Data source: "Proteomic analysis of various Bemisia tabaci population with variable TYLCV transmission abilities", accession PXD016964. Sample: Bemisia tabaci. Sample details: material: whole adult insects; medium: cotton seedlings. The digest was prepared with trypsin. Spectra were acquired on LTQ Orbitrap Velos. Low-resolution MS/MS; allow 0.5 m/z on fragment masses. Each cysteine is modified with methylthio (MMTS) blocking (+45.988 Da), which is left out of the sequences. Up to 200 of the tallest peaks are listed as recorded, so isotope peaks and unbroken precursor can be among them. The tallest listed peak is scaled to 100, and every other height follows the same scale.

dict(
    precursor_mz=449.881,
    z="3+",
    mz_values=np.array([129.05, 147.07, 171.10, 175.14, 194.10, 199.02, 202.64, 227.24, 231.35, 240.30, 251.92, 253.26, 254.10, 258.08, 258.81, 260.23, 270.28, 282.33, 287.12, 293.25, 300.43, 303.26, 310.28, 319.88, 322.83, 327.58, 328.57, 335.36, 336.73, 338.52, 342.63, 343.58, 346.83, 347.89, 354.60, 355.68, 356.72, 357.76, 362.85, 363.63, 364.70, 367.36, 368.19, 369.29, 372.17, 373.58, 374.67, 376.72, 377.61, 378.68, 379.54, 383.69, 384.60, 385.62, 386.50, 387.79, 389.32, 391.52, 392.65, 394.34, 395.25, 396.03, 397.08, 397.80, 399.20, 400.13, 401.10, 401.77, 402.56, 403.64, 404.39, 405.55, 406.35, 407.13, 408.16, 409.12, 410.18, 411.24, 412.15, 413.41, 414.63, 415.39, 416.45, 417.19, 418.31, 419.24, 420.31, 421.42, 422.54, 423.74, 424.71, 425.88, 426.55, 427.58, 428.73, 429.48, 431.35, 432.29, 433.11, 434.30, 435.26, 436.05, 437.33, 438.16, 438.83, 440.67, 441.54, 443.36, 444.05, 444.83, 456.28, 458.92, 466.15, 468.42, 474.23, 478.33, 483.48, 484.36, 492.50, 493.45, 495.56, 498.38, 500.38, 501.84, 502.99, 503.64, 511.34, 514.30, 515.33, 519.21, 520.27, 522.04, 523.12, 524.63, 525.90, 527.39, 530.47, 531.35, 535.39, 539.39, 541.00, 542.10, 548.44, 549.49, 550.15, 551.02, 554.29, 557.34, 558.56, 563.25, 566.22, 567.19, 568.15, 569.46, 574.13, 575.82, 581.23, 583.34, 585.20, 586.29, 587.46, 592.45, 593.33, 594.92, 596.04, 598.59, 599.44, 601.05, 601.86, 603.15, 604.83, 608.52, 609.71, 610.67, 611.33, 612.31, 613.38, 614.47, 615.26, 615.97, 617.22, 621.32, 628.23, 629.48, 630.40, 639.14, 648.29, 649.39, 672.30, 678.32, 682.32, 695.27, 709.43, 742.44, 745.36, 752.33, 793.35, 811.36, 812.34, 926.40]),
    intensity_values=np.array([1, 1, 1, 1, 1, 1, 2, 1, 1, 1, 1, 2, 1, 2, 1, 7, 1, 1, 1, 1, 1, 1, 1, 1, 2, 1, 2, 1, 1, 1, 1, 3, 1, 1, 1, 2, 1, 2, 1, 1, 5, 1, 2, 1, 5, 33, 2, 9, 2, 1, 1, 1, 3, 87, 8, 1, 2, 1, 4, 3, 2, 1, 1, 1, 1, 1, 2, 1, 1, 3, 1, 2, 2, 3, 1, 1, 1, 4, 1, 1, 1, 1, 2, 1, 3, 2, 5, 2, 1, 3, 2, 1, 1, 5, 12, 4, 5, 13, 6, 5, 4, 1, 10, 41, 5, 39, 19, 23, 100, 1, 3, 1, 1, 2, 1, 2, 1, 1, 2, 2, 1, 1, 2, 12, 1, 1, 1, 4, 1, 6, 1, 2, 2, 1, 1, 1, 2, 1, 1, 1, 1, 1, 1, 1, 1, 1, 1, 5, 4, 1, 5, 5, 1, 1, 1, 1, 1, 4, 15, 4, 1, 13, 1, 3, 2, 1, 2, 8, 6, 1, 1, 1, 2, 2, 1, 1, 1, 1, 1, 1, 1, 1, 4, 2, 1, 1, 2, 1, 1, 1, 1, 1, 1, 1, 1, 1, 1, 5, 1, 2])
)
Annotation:
- y4, 519.21
- y6^2+, 373.58
- y7^2+, 438.16
- y8^2+, 501.84
- y7-H2O^2+, 428.73
- b5-H2O, 585.20
- b10-H2O^2+, 592.45
- y10-H2O^2+ or b10^2+, 601.05
- p-H2O^3+, 444.05
- y4 13C, 520.27
- b5-H2O 13C, 586.29
Best candidate: ESEKEPEDKEK - near certain
Molecular formula: C55H90N14O25 | Calculated mass: 1346.6202 Da | Intensity explained: 32% | Backbone bonds with an ion: 4 of 10 | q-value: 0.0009 | Protein match: Failed axon connections (BEMITA_LOCUS5157, A0A9P0A5B6) | Location: 293-303 | Neutral mass: 1346.621 Da